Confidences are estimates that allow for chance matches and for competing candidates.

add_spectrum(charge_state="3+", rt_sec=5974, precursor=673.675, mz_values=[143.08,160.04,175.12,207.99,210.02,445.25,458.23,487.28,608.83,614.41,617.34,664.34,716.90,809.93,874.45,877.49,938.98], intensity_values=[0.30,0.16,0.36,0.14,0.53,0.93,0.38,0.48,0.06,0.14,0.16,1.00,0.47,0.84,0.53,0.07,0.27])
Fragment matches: 617.34 (y5) | 877.49 (y7 +FI) | 716.90 (y13^2) | 809.93 (y15^2 +GE) | 874.45 (y16^2 +E) | 938.98 (y17^2 +E) | 143.08 (b2 +AA) | 487.28 (y8-17^2) | 608.83 (y10-17^2)
Sequences that fit:
1. AAEEGEGAADKLFIQEGRK (prob. 0.90)
Mods: none
Molecular formula: C86H139N25O31
Explained intensity: 47%
Cleavages seen: 6 of 18
Protein match: Beta-ketodecanoyl-(Acyl-carrier-protein) synthase (PP_4545, Q88EC1)
Location: 264-282
Organism: Pseudomonas putida

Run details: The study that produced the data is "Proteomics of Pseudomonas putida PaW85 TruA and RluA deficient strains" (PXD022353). The analysed material came from Pseudomonas putida KT2440. Experimental condition: strain: PaW85 (KT2440 isogenic); material: whole cells; genotype: truA deletion; medium: M9 glucose + casamino acids; time: mid-log phase. enzyme=trypsin. The mass spectrometer was LTQ Orbitrap XL.